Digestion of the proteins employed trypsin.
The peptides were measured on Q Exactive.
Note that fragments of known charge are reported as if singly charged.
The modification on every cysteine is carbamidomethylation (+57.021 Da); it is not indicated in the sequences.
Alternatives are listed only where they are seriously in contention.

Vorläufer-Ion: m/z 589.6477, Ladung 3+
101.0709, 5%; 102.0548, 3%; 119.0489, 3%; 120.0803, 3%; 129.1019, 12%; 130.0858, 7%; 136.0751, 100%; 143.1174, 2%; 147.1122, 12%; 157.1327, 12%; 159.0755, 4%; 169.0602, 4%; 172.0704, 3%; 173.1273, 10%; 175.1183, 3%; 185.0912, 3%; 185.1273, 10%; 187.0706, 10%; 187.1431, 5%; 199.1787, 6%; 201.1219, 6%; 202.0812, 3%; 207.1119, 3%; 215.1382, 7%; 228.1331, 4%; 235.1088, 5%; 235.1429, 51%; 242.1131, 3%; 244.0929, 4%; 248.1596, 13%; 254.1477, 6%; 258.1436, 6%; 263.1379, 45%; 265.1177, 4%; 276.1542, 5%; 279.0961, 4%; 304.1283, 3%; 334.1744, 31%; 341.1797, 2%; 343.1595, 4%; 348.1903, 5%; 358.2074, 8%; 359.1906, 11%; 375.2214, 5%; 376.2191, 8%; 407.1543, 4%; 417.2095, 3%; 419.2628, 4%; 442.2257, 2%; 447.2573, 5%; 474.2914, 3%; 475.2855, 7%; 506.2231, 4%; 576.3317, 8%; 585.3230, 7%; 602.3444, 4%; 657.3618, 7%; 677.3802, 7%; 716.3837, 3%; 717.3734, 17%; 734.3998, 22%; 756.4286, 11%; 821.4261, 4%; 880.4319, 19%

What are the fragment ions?
147.1122 -> y1; 248.1596 -> y2; 376.2191 -> y3; 475.2855 -> y4; 576.3317 -> y5; 677.3802 -> y6; 734.3998 -> y7; 821.4261 -> y8; 717.3734 -> y14++; 263.1379 -> b2; 334.1744 -> b3; 447.2573 -> b4; 129.1019 -> y1-H2O; 130.0858 -> y1-NH3; 358.2074 -> y3-H2O; 359.1906 -> y3-NH3; 716.3837 -> y7-H2O; 235.1429 -> a2; 419.2628 -> a4; 157.1327 -> AI-CO internal; 159.0755 -> TG internal; 172.0704 -> GN internal; 173.1273 -> TV-CO internal; 185.1273 -> AI internal; 187.1431 -> IT-CO internal; 201.1219 -> TV internal; 202.0812 -> NS internal; 207.1119 -> YA-CO internal; 215.1382 -> IT internal; 228.1331 -> VQ internal; 235.1088 -> YA internal; 348.1903 -> YAI internal; 101.0709 -> imm Q; 136.0751 -> imm Y

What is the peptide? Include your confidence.
VYAIITGNNSGTTVQTK - confident, 99%